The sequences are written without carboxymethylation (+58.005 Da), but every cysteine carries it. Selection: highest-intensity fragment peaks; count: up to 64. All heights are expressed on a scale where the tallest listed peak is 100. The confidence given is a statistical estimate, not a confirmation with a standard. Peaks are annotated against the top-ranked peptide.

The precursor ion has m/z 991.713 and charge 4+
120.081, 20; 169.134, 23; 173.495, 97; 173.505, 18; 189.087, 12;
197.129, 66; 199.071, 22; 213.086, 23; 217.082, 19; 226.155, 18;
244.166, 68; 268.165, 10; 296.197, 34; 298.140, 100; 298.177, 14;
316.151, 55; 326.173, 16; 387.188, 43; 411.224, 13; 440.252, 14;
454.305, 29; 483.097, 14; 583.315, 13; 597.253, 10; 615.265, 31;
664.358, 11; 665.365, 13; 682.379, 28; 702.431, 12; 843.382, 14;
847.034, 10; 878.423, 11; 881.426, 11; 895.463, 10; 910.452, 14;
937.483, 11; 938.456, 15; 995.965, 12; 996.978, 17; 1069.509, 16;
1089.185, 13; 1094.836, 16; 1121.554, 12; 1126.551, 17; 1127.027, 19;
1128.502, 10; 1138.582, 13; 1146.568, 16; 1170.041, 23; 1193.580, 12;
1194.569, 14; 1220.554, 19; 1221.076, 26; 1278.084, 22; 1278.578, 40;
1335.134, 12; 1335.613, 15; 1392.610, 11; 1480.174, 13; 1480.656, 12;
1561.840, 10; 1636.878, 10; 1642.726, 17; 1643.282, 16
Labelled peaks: 244.166: y2 +PK | 454.305: y4 +PI | 702.431: y6 +TF | 1146.568: y10 | 938.456: y16^2+ | 995.965: y17^2+ +D | 1069.509: y18^2+ +F | 1170.041: y20^2+ +SN | 1220.554: y21^2+ +T | 1278.084: y22^2+ +D | 1094.836: y29^3+ | 217.082: b2 +DT | 316.151: b3 +V | 387.188: b4 +A | 583.315: b6 +PV | 682.379: b7 +V | 226.155: y2-H2O | 199.071: b2-H2O | 298.140: b3-H2O | 664.358: b7-H2O | 189.087: a2 | 169.134: internal PV-CO | 197.129: internal PV | 213.086: internal PD | 268.165: internal VAP | 296.197: internal PVV | 326.173: internal PDL | 411.224: internal VVPD | 615.265: internal PDLSSD | 120.081: immonium F | 1278.578: y22^2+ M+1
Ranking: {"DTVAPVVPDLSSDIDTSNFDDLEEDKGEEETFPIPK": 0.90}
Explained intensity: 61%; Cleavages seen: 15 of 35; From protein: Rho-associated protein kinase 1 (ROCK1, Q13464)

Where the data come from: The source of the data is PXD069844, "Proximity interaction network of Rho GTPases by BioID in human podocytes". Sample organism: Homo sapiens. Experimental condition: material: immortalized podocytes, streptavidin pulldown. Protease: trypsin. Spectra were acquired on Orbitrap Fusion.